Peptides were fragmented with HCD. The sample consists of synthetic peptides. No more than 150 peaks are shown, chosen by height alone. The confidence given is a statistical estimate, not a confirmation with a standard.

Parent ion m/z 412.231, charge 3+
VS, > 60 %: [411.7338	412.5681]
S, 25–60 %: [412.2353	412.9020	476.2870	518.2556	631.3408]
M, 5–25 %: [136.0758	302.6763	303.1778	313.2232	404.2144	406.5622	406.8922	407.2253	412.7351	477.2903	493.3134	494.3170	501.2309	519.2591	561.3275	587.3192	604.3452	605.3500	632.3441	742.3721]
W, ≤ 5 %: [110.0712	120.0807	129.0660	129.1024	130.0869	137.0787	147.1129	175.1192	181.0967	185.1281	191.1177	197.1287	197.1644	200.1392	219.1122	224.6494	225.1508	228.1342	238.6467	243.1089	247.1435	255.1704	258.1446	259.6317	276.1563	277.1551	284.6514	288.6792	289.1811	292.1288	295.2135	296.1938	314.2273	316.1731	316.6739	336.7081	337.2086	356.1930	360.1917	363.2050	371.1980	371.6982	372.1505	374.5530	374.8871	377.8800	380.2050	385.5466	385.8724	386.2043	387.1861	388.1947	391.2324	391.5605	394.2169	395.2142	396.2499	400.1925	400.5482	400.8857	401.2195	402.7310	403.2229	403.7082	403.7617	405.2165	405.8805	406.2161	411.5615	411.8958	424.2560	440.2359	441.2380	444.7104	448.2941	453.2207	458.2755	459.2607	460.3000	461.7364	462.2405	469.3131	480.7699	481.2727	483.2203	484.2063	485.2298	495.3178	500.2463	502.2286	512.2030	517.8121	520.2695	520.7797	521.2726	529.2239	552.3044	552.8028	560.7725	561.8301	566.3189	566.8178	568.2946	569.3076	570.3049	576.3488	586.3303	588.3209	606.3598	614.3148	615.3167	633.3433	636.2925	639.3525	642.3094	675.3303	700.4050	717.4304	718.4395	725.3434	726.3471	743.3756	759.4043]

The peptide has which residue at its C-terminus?
It is lysine (K).

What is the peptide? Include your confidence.
KAIYQLNQEK
Confidence: 99%

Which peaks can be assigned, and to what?
518.2556 (y4); 631.3408 (y5); 476.2870 (b4); 604.3452 (b5); 313.2232 (b3); 136.0758 (imm(Y)); 519.2591 (int YQLN); 632.3441 (y5 13C); 605.3500 (b5 13C); 742.3721 (y6-17); 302.6763 (b5^2); 587.3192 (b5-17); 501.2309 (y4-17); 477.2903 (b4 13C); 404.2144 (y3); 303.1778 (b5^2 13C); 129.1024 (y1-18); 387.1861 (y3-17); 316.1731 (y5^2); 386.2043 (y3-18); 276.1563 (y2); 588.3209 (b5-17 13C); 292.1288 (int YQ); 743.3756 (y6-17 13C); 614.3148 (y5-17); 147.1129 (y1); 314.2273 (b3 13C); 717.4304 (b6); 295.2135 (b3-18); 243.1089 (int NQ); 259.6317 (y4^2); 405.2165 (int IYQ); 258.1446 (y2-18); 371.1980 (y6-18^2); 372.1505 (int NQE); 448.2941 (a4); 700.4050 (b6-17); 200.1392 (b2); 461.7364 (y7^2); 371.6982 (y6-18^2 13C); 759.4043 (y6); 316.6739 (y5^2 13C); 718.4395 (b6 13C); 633.3433 (y5 13C2); 130.0869 (y1-17); 296.1938 (b3-17); 453.2207 (y7-17^2); 459.2607 (b4-17); 277.1551 (int IY); 615.3167 (y5-17 13C); 137.0787 (imm(Y) 13C); 380.2050 (y6^2); 356.1930 (int QLN); 500.2463 (y4-18); 228.1342 (int LN); 458.2755 (b4-18); 238.6467 (b4^2); 462.2405 (y7^2 13C); 185.1281 (int AI); 576.3488 (a5); 586.3303 (b5-18)

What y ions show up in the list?
y1, y2, y3, y4, y5, y6 and y7.

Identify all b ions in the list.
b2, b3, b4, b5 and b6.

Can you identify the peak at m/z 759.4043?
That peak, m/z 759.4043, is y6: the last 6 residues (QLNQEK), charge 1+.